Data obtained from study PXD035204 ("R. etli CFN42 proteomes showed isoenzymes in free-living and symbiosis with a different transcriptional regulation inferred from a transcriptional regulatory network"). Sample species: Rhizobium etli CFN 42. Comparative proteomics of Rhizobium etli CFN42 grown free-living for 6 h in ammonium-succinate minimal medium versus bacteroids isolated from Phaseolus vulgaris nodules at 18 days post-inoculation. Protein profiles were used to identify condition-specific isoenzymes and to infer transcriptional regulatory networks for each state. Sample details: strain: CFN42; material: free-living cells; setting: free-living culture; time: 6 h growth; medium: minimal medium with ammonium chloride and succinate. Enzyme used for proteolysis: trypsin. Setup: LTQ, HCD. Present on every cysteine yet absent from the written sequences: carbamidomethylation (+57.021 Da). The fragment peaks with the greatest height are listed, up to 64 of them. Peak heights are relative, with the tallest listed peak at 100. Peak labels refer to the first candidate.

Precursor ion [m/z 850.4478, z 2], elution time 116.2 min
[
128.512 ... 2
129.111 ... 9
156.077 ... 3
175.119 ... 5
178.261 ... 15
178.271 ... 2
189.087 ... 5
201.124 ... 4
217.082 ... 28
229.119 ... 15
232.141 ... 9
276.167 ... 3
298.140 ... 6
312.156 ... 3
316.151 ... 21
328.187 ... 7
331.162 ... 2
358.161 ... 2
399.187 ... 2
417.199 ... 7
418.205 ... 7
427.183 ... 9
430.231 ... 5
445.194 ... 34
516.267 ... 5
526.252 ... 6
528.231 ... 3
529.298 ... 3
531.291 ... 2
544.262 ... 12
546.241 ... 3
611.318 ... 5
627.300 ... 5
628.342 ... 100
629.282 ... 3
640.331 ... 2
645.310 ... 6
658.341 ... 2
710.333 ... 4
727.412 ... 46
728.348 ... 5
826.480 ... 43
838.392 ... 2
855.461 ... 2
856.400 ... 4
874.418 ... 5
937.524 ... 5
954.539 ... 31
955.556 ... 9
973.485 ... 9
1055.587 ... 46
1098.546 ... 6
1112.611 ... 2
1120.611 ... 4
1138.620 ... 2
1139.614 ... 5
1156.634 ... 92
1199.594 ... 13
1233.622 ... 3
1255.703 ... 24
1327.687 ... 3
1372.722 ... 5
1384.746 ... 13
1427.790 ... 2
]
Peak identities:
175.119 y1
232.141 y2
418.205 y4
531.291 y5
628.342 y6
727.412 y7
826.480 y8
954.539 y9
1055.587 y10
1156.634 y11
1255.703 y12
1384.746 y13
217.082 b2
316.151 b3
445.194 b4
544.262 b5
645.310 b6
874.418 b8
973.485 b9
611.318 y6-NH3
1138.620 y11-H2O
1139.614 y11-NH3
298.140 b3-H2O
427.183 b4-H2O
526.252 b5-H2O
627.300 b6-H2O
728.348 b7-H2O
856.400 b8-H2O
189.087 a2
417.199 a4
516.267 a5
201.124 int(VT)
229.119 int(EV)
328.187 int(VEV)
331.162 int(TTQ)
358.161 int(EVE)
430.231 int(VTTQ)
Best hit: SEVEVTTQVVPLGEGR
Chance of being right: 99%
Alternative assignments: none
Chemical formula: C72H122N20O27
Monoisotopic mass: 1698.8788 Da
Error: +1.3 ppm
Matched intensity: 85%
From protein: Outer membrane protein assembly factor BamA (omp1, Q2K8Y0)
Position in protein: 159-174